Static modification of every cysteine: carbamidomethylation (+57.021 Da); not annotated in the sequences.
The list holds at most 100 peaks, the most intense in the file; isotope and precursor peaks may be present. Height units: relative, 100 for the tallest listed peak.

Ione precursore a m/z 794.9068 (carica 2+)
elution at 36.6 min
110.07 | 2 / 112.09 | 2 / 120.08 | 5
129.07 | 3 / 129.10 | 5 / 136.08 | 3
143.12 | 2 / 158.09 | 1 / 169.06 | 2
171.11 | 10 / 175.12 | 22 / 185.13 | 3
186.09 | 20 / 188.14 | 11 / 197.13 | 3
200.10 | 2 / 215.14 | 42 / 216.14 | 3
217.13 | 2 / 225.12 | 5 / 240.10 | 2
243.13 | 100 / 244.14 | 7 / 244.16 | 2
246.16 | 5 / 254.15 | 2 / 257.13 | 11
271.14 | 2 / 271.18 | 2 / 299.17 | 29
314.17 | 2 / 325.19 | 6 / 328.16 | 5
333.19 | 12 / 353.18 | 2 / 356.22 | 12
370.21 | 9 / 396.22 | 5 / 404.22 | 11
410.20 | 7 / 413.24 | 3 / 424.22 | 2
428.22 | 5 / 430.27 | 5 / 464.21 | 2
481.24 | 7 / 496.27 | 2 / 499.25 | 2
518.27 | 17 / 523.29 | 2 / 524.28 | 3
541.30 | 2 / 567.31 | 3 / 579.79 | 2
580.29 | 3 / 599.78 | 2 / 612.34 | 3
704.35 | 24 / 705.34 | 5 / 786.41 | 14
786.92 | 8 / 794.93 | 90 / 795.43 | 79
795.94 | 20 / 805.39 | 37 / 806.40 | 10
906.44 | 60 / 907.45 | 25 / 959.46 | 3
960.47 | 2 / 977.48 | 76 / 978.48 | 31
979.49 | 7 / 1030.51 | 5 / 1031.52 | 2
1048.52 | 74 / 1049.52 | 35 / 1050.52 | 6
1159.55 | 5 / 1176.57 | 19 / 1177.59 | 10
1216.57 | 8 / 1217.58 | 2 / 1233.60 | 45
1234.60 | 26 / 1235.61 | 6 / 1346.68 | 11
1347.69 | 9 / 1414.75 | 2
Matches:
  LELGQAATTWNASAR (prob. 0.99)
Molecular formula: C68H109N21O23
Matched intensity: 72%
Backbone bonds with an ion: 13 of 14
Taxon: Myxococcus xanthus
Measured neutral mass: 1587.799 Da
Order taken from the database: L1-E2
Ion assignments: 243.13 (b2), 977.48 (y9), 1048.52 (y10), 906.44 (y8), 1233.60 (y12), 215.14 (a2), 805.39 (y7), 1049.52 (y10 13C), 978.48 (y9 13C), 299.17 (LGQ internal), 1234.60 (y12 13C), 907.45 (y8 13C), 704.35 (y6), 175.12 (y1), 186.09 (GQ internal), 1176.57 (y11), 518.27 (y5), 356.22 (b3), 333.19 (y3), 404.22 (y4), 1346.68 (y13), 257.13 (GQA internal), 806.40 (y7 13C), 171.11 (LG internal), 1347.69 (y13 13C), 370.21 (LGQA internal), 1216.57 (y12-NH3), 244.14 (b2 13C), 979.49 (y9 13C2), 1235.61 (y12 13C2), 1050.52 (y10 13C2), 225.12 (b2-H2O), 1159.55 (y11-NH3), 1030.51 (y10-H2O), 428.22 (ELGQ internal), 328.16 (GQAA internal), 246.16 (y2), 612.34 (b6), 580.29 (y11-H2O^2+ 13C), 413.24 (b4), 216.14 (a2 13C), 541.30 (b5), 143.12 (LG-CO internal), 1217.58 (y12-NH3 13C), 579.79 (y11-H2O^2+), 200.10 (QA internal), 112.09 (imm. R-NH3), 523.29 (b5-H2O), 271.14 (QAA internal), 158.09 (y1-NH3)

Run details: The origin of the sample is Myxococcus xanthus DK 1622. Sample conditions: strain: DK1622 derivative. Cleavage enzyme: trypsin. Recorded on Q Exactive.